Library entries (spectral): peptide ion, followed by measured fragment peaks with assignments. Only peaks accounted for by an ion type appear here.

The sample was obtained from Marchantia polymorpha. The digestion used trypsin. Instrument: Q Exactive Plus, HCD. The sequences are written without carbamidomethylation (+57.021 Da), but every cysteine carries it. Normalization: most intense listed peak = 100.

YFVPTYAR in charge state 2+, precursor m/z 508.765
120.081 / 24 (imm F)
136.075 / 42 (imm Y)
175.119 / 9 (y1)
283.143 / 78 (a2)
304.163 / 17 (y5^2)
311.138 / 53 (b2)
409.220 / 3 (y3)
589.306 / 4 (y5-18)
590.293 / 5 (b5-18)
607.318 / 100 (y5)
706.386 / 29 (y6)
853.455 / 7 (y7)
Certainty: almost certain

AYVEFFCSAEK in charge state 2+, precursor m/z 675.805
102.055 / 10 (imm E)
120.081 / 25 (imm F)
129.102 / 33 (y1-18)
130.086 / 10 (y1-17)
136.075 / 79 (imm Y)
147.112 / 23 (y1)
201.123 / 23 (int. VE-28)
207.112 / 100 (a2)
229.117 / 24 (int. VE)
235.107 / 94 (b2)
235.141 / 12 (int. YV-28)
263.137 / 11 (int. YV)
330.166 / 13 (y3-17)
334.174 / 18 (b3)
347.190 / 8 (y3)
434.224 / 15 (y4)
594.251 / 21 (y5)
741.323 / 31 (y6)
888.389 / 54 (y7)
999.420 / 11 (y8-18)
1017.430 / 61 (y8)
1116.500 / 39 (y9)
Certainty: almost certain